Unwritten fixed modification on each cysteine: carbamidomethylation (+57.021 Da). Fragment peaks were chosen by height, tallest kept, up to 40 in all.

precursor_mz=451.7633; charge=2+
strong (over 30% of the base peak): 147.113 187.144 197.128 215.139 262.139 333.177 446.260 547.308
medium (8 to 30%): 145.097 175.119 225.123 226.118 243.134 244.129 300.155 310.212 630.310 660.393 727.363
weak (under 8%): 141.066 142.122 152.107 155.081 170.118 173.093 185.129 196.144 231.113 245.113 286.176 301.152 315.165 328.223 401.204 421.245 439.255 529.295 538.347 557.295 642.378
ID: ELLTLADK - near certain
Mods: none; Elemental formula: C40H71N9O14; Mass error: -0.0 ppm; Explained intensity: 65%; Bonds covered: 6 of 7; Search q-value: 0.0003; Precursor neutral mass: 901.512 Da; Stretches of unproven order: E1-L2
Assignments:
147.113	y1
185.129	internal LA
215.139	a2
225.123	b2-H2O
243.134	b2
244.129	y2-H2O
245.113	y2-NH3
262.139	y2
286.176	internal TLA
300.155	internal LAD
315.165	y3-H2O
328.223	a3
333.177	y3
401.204	internal TLAD
439.255	b4-H2O
446.260	y4
529.295	y5-H2O
547.308	y5
642.378	y6-H2O
660.393	y6

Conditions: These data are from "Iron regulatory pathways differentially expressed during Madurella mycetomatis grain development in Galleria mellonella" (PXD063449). The sample was prepared from Madurella mycetomatis. The sample was digested using trypsin. Instrument and fragmentation method: Q Exactive, HCD.